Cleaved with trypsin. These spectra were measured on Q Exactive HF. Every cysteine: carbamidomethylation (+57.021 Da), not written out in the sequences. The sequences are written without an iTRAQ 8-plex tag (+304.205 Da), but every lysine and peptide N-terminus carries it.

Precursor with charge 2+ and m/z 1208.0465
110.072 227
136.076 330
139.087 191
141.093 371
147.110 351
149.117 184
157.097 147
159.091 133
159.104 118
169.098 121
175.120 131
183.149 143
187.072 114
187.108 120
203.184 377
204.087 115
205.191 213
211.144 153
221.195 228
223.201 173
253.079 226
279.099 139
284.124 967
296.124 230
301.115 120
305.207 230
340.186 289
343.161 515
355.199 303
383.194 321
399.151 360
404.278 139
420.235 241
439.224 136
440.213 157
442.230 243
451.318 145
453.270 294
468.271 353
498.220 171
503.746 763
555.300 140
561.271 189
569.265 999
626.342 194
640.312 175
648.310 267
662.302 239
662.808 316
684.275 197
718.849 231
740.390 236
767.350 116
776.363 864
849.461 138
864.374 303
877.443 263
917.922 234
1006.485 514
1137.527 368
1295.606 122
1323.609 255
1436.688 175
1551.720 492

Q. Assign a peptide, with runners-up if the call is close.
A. YSAGGHEMWLDPADVGENY
How sure: 0.99

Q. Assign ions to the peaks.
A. internal-DPA (284.12), b(11)^2+ (776.36), internal-ADVG (343.16), b(7) (1006.49), b(11) (1551.72), b(8) (1137.53), internal-DPAD (399.15), b(1) (468.27), Imm-Y (136.08), internal-PADV (383.19), b(9)^2+ M+1 (662.81), y(8) (864.37), b(6) (877.44), b(9) (1323.61), b(9)^2+ (662.30), b(5) (740.39), b(14)^2+ (917.92), b(10)^2+ (718.85), y(2) (296.12), Imm-H (110.07), b(3) (626.34), b(10) (1436.69), internal-PADVG (440.21), b(2) (555.30), y(2)-17 (279.10), Imm-W (159.09), a(9) (1295.61), internal-GEN (301.12), b(11)-18^2+ (767.35)

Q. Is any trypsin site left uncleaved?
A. Missed sites: 0.